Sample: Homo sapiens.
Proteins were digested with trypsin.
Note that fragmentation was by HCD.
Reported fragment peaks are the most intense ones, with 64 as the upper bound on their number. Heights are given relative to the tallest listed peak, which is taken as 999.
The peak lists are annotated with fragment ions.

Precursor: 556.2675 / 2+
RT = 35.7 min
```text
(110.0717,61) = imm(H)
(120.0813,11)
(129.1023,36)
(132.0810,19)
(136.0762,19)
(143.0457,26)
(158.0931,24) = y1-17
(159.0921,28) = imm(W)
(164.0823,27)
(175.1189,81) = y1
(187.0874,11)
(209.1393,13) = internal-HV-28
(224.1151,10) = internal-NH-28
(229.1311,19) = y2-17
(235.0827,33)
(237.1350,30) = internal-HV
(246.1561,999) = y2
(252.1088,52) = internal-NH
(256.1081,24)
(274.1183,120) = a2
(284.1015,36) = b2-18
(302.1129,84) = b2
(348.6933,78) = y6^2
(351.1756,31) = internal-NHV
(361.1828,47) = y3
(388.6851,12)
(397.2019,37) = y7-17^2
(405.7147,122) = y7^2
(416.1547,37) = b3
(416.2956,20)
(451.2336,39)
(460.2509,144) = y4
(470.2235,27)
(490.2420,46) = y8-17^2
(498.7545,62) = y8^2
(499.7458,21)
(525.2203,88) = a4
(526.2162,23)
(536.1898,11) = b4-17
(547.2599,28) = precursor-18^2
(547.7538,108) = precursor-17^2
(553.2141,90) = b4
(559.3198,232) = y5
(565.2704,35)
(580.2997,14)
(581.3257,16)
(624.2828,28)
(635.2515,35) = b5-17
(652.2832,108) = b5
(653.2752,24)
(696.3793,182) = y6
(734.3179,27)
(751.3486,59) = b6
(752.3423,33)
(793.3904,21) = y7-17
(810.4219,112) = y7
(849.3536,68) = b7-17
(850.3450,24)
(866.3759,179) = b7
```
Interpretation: N(+0.98)WNHVVDAR
Certainty: very high
Error: -0.2 ppm; Taxon: Homo sapiens; Residues the ladder does not order: none